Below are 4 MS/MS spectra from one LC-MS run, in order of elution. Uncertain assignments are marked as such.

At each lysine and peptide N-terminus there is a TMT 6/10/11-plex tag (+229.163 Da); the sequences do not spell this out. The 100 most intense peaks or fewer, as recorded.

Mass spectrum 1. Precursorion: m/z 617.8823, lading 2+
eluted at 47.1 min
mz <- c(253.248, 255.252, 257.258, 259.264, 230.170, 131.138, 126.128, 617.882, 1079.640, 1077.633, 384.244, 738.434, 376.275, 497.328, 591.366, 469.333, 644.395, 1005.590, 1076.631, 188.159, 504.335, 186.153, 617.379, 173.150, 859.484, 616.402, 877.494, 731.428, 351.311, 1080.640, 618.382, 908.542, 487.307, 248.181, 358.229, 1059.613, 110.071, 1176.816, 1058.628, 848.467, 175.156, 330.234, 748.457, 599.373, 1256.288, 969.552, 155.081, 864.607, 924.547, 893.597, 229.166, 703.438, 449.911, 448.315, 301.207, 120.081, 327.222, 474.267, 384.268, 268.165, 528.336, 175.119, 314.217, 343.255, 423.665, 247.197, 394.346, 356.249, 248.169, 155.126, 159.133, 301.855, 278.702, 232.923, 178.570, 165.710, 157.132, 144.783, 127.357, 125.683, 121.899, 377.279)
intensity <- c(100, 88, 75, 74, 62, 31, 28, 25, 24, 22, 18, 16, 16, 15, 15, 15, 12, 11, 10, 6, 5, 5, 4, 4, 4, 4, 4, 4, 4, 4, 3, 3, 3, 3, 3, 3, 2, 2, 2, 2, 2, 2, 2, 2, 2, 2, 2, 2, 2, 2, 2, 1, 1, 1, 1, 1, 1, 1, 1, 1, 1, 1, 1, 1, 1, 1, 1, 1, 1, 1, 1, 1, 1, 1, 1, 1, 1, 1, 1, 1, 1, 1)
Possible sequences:
1. PGIFSQK, confident, 99%
Calculated mass: 1233.7487 Da; Cleavages seen: 6 of 6; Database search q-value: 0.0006; Observed mass: 1233.750 Da
Peak labels:
- 120.081: immonium F
- 126.128: reporter
- 131.138: reporter
- 230.170: intact tag
- 327.222: b1
- 356.249: a2
- 376.275: y1
- 377.279: y1 isotope
- 384.244: b2
- 469.333: a3
- 487.307: y2-NH3
- 497.328: b3
- 504.335: y2
- 591.366: y3
- 616.402: a4
- 617.882: precursor 2+
- 618.382: precursor 2+ isotope
- 644.395: b4
- 731.428: b5
- 738.434: y4
- 859.484: b6
- 908.542: y6

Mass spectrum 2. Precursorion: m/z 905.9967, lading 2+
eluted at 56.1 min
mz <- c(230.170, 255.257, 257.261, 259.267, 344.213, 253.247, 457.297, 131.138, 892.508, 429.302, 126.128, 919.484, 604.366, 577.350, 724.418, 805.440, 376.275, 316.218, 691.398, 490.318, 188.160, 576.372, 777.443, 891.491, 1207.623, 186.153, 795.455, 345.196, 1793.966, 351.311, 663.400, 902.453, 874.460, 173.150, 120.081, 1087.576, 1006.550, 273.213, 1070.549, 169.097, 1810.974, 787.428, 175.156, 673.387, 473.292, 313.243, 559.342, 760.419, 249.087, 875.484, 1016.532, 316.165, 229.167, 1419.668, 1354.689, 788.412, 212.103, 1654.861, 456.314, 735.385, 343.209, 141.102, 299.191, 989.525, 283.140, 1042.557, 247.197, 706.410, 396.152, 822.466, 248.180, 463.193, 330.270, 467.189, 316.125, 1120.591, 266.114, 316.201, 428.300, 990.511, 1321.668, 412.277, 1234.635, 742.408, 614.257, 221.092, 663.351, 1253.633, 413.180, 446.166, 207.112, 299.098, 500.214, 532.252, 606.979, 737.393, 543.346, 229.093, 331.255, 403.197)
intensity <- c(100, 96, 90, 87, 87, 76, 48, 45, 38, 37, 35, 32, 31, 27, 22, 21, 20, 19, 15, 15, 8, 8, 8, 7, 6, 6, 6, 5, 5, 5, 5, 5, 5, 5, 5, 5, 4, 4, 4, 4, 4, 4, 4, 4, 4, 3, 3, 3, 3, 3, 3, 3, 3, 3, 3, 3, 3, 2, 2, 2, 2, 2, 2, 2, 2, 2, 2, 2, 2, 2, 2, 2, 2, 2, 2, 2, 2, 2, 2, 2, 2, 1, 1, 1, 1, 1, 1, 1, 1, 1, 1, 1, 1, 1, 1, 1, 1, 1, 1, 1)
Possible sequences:
1. NIFSNNPAFSNK, confident, 99%
Calculated mass: 1809.9779 Da; Cleavages seen: 11 of 11; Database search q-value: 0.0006; Observed mass: 1809.979 Da
Peak labels:
- 120.081: immonium F
- 126.128: reporter
- 131.138: reporter
- 141.102: internal PA-CO
- 169.097: internal PA
- 212.103: internal NP
- 229.093: internal NN
- 230.170: intact tag
- 283.140: internal NPA
- 316.125: internal SNN
- 316.165: internal PAF
- 316.218: a1
- 344.213: b1
- 376.275: y1
- 403.197: internal PAFS
- 413.180: internal SNNP
- 429.302: a2
- 457.297: b2
- 463.193: internal FSNN
- 473.292: y2-NH3
- 490.318: y2
- 559.342: y3-H2O
- 576.372: a3
- 577.350: y3
- 604.366: b3
- 663.400: a4
- 673.387: b4-H2O
- 691.398: b4
- 706.410: y4-H2O
- 724.418: y4
- 777.443: y5-H2O
- 787.428: b5-H2O
- 788.412: b5-NH3
- 795.455: y5
- 805.440: b5
- 875.484: y6-NH3
- 891.491: a6
- 892.508: y6
- 902.453: b6-NH3
- 919.484: b6
- 989.525: y7-NH3
- 1006.550: y7
- 1016.532: b7
- 1070.549: b8-NH3
- 1087.576: b8
- 1120.591: y8
- 1207.623: y9
- 1234.635: b9
- 1321.668: b10
- 1354.689: y10
- 1810.974: precursor

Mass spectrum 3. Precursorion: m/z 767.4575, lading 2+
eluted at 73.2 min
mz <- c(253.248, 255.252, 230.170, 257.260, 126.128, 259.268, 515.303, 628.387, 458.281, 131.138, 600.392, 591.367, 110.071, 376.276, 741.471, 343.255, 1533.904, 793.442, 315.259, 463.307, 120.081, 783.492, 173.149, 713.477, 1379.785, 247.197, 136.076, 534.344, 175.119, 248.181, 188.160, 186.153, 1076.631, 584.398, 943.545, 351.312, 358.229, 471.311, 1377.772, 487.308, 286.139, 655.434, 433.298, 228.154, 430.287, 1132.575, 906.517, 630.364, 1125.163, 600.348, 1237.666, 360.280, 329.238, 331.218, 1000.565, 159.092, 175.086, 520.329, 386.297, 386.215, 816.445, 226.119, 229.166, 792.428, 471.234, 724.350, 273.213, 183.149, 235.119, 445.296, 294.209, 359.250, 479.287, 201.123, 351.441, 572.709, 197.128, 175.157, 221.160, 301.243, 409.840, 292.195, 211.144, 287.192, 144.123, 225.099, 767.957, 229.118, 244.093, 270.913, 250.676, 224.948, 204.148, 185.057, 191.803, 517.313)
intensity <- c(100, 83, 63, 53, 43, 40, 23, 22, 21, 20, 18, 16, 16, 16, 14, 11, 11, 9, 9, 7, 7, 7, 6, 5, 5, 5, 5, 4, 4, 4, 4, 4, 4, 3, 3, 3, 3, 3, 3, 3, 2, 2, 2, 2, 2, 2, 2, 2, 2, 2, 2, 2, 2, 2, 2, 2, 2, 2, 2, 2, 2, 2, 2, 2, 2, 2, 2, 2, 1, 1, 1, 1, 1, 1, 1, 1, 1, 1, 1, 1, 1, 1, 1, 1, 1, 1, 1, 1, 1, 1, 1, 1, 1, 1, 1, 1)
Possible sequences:
1. LDGLLW[Oxidation]GASK, probable, 90%
Calculated mass: 1532.8968 Da; Cleavages seen: 9 of 9; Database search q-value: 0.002; Observed mass: 1532.900 Da
Peak labels:
- 126.128: reporter
- 131.138: reporter
- 159.092: immonium W
- 230.170: intact tag
- 286.139: internal DGL
- 315.259: a1
- 343.255: b1
- 359.250: y1-NH3
- 376.276: y1
- 430.287: a2
- 445.296: y2-H2O
- 458.281: b2
- 463.307: y2
- 487.308: a3
- 515.303: b3
- 517.313: y3-NH3
- 534.344: y3
- 591.367: y4
- 600.392: a4
- 628.387: b4
- 713.477: a5
- 741.471: b5
- 793.442: y5
- 906.517: y6
- 943.545: b6
- 1000.565: b7
- 1076.631: y8
- 1533.904: precursor

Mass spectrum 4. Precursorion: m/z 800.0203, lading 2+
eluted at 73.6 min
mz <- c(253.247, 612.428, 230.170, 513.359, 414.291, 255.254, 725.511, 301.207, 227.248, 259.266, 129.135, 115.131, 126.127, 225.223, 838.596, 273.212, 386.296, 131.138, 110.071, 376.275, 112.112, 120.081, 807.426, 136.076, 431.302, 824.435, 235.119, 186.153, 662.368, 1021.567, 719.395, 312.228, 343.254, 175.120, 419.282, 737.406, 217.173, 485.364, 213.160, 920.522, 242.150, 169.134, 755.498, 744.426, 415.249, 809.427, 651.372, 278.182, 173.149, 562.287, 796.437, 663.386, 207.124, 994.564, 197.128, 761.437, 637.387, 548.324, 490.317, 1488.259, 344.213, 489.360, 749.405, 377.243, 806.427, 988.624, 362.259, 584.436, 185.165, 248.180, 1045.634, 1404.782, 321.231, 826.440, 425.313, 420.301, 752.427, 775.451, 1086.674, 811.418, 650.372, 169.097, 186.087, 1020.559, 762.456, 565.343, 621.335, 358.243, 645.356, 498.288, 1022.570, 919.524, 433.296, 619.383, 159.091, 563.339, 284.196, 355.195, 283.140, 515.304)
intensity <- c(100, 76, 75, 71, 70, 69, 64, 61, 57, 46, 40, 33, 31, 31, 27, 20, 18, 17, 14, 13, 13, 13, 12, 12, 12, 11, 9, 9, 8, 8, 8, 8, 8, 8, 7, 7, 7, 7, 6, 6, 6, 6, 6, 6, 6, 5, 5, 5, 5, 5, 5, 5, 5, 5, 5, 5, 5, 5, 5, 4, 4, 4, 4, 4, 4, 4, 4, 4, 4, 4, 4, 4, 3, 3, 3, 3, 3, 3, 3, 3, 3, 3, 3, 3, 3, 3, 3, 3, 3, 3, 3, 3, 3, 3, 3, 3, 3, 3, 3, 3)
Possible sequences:
1. AIVVLLVNDGK, likely, 75%
2. anything else, unlikely, 25%
Observed mass: 1598.026 Da
Peak labels:
- 126.127: reporter
- 129.135: reporter
- 131.138: reporter
- 230.170: intact tag
- 273.212: a1
- 301.207: b1
- 312.228: internal IVV
- 376.275: y1
- 386.296: a2
- 414.291: b2
- 425.313: internal IVVL
- 433.296: y2
- 485.364: a3
- 513.359: b3
- 548.324: y3
- 584.436: a4
- 612.428: b4
- 662.368: y4
- 725.511: b5
- 761.437: y5
- 838.596: b6
- 1086.674: y8

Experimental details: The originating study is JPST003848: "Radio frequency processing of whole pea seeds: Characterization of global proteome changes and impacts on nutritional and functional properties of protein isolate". The sample was obtained from Lathyrus oleraceus subsp. oleraceus. Protein isolate from pea seeds, TMT labelling, fractionation into 8 fractions per plex, LC-MS/MS on Q Exactive. Digestion was done with trypsin. The mass spectrometer was Q Exactive.